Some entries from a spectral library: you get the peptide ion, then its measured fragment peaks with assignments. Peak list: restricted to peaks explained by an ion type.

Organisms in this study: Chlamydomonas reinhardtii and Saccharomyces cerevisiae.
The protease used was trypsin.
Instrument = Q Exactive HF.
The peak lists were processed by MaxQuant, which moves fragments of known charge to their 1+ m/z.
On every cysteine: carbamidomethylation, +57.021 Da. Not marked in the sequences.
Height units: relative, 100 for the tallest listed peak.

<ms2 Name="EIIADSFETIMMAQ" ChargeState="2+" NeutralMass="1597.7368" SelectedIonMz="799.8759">
<mz_array>120.081 130.050 147.077 200.104 201.087 215.139 218.114 225.124 235.093 243.134 245.131 263.087 277.116 300.156 332.124 334.127 338.207 349.154 356.217 364.149 480.193 593.282 611.304 629.312 758.372 776.388 905.424 988.462 1006.471 1101.544</mz_array>
<intensity_array>13 46 100 4 21 31 73 4 3 27 3 10 5 10 3 7 14 10 8 3 7 3 11 4 4 8 3 28 13 10</intensity_array>
<annotation>"imm. F" "y1-17" "y1" "y2-18" "y2-17" "a2" "y2" "b2-18" "internal MM-28" "b2" "internal IM" "internal MM" "internal FE" "internal IAD" "y3-17" "internal MMA" "b3-18" "y3" "b3" "internal SFE" "y4" "y5" "b6-18" "b6" "b7-18" "b7" "b8" "b9-18" "b9" "b10-18"</annotation>
</ms2>
Est. probability: 0.99

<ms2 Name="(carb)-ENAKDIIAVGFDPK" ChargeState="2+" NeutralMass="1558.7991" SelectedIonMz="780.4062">
<mz_array>120.081 129.102 130.087 147.113 173.057 226.156 228.135 244.166 287.100 304.168 341.219 413.240 563.281 601.256 714.342 733.387 846.473 1074.580</mz_array>
<intensity_array>50 65 9 30 9 13 25 100 20 8 9 7 13 10 10 11 7 16</intensity_array>
<annotation>"imm. F" "y1-18" "y1-17" "y1" "b1" "y2-18" "internal AVG" "y2" "b2" "internal VGF" "internal IAVG" "internal DIIA" "y5" "b5" "b6" "y7" "y8" "y10"</annotation>
</ms2>
Est. probability: 0.85

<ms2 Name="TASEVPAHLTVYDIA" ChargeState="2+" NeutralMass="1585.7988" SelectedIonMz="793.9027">
<mz_array>110.072 136.076 145.097 173.093 203.139 242.115 260.124 306.156 316.151 371.156 389.167 419.239 460.239 470.225 488.240 520.288 619.359 906.468 1007.511 1088.573 1106.592 1384.678</mz_array>
<intensity_array>81 100 79 99 59 27 46 27 28 57 49 39 18 27 23 25 34 33 29 18 26 99</intensity_array>
<annotation>"imm. H" "imm. Y" "a2" "b2" "y2" "b3-18" "b3" "internal PAH" "internal SEV" "b4-18" "b4" "internal PAHL" "a5" "b5-18" "b5" "internal PAHLT" "internal PAHLTV" "b9" "b10" "b11-18" "b11" "b13"</annotation>
</ms2>
Est. probability: 0.99